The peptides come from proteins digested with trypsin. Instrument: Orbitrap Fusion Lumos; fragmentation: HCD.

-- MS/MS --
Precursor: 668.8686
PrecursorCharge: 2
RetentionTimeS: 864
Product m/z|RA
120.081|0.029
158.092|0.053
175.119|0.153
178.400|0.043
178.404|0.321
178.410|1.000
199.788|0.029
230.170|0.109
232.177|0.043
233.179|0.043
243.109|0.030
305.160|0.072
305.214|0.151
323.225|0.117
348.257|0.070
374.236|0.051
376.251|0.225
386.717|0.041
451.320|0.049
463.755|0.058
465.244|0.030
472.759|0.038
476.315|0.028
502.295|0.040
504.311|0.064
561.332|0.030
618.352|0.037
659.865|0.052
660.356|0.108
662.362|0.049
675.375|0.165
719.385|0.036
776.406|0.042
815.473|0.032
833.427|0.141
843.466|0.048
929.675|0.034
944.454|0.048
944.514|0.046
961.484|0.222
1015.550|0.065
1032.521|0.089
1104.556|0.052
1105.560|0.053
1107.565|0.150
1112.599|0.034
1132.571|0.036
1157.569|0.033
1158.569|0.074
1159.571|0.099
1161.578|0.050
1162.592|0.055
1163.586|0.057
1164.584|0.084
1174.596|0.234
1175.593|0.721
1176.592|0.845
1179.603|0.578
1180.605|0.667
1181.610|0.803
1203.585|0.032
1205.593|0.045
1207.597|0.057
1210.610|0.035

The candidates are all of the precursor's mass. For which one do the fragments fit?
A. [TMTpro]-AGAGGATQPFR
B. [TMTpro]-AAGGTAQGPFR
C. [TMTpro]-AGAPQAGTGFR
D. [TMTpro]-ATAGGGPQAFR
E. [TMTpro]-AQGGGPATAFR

E, [TMTpro]-AQGGGPATAFR. The counts of b and y ions that match are 10 for A, 8 for B, 6 for C, 5 for D and 14 for E.

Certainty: high
Identified fragments:
175.12 → y1
662.36 → y6
719.39 → y7
776.41 → y8
833.43 → y9
961.48 → y10
376.25 → b1
504.31 → b2
561.33 → b3
618.35 → b4
675.38 → b5
843.47 → b7
944.51 → b8
1015.55 → b9
158.09 → y1-NH3
305.16 → y2-NH3
944.45 → y10-NH3
348.26 → a1
476.32 → a2
815.47 → a7
659.87 → parent-H2O++
660.36 → parent-NH3++
120.08 → imm F
305.21 → cleaved tag